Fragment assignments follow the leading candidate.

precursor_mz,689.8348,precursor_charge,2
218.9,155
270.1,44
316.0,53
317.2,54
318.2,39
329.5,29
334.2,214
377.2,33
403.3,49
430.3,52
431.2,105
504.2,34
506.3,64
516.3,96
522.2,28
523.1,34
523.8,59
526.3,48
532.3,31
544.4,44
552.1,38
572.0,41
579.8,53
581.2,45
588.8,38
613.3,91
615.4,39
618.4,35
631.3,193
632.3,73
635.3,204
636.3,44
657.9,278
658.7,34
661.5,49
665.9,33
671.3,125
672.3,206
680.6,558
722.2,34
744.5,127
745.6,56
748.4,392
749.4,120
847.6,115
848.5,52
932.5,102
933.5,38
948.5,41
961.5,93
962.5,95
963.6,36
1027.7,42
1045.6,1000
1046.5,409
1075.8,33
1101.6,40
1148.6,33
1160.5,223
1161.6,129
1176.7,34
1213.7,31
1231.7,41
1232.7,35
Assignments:
ion	m/z
b2	218.9
b3-18	316.0
b3	334.2
y3	377.2
a4	403.3
b4	431.2
a5	504.2
y4	506.3
b5	532.3
b6-18	613.3
b6	631.3
b6 M+1	632.3
y5	635.3
y5 M+1	636.3
parent-18^2	680.6
b7	744.5
b7 M+1	745.6
y6	748.4
y6 M+1	749.4
y7	847.6
y7 M+1	848.5
y8	948.5
y9	1045.6
y9 M+1	1046.5
b10	1101.6
y10	1160.5
y10 M+1	1161.6
y11-18	1213.7
y11	1231.7
y11 M+1	1232.7
Peptide matches:
1. M[Oxidation]ADPTVIEEVMK - 99%
PTMs: oxidation on M1; Chemical formula: C58H99N13O21S2; Cleavages seen: 10 of 11; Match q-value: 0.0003; From protein: Pyridoxal 5'-phosphate synthase subunit PdxS (pdxS, A0A7V9ZA78); Residues: 61-72; Protein's organism: Thermaerobacillus caldiproteolyticus; Observed mass: 1377.655 Da; Residues the ladder does not order: M11-K12

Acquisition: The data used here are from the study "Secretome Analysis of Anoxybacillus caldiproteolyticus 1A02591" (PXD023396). Organism(s): Thermaerobacillus caldiproteolyticus. Proteins were cut into peptides with trypsin. Tandem mass spectra were obtained on LTQ Orbitrap Elite by means of CID fragmentation. Expect fragment mass errors of up to 0.5 m/z.